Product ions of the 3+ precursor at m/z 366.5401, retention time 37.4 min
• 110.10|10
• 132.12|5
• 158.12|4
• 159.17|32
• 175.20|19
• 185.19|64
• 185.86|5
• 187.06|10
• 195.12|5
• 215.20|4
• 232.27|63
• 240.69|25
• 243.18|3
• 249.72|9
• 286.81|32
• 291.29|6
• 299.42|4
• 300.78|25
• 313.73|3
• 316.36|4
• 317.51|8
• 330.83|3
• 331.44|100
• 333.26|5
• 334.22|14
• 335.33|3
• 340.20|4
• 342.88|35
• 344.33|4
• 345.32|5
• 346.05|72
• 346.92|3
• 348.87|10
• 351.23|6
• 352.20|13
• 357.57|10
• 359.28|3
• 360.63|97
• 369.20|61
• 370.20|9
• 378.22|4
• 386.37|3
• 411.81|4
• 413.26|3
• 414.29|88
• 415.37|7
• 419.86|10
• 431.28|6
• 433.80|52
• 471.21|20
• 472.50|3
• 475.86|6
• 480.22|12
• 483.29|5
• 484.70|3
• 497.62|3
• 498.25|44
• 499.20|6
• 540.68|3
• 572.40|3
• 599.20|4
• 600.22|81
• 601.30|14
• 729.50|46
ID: (tmt)-LAWEHGR
P(correct): 99%
Molecular formula: C47[13C]4H77N14[15N]O12
Calculated mass: 1096.5981 Da
Intensity explained: 68%
Bond coverage: 6 of 6
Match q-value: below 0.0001
Species: Mus musculus
Peak assignments:
- 175.20: y1
- 232.27: y2
- 369.20: y3
- 185.19: y3 2+
- 498.25: y4
- 249.72: y4 2+
- 342.88: y5 2+
- 378.22: y6 2+
- 414.29: b2
- 600.22: b3
- 300.78: b3 2+
- 729.50: b4
- 433.80: b5 2+
- 158.12: y1-NH3
- 351.23: y3-H2O
- 352.20: y3-NH3
- 480.22: y4-H2O
- 240.69: y4-H2O 2+
- 386.37: a2
- 572.40: a3
- 360.63: prec-H2O 3+
- 110.10: immonium H
- 159.17: immonium W
- 370.20: y3 M+1
- 415.37: b2 M+1
- 499.20: y4 M+1
- 601.30: b3 M+1

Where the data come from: Sample organism: Mus musculus. The proteins underwent trypsin digestion. The technique used to fragment the peptides was CID. The fragment scans are low resolution (about ±0.5 m/z).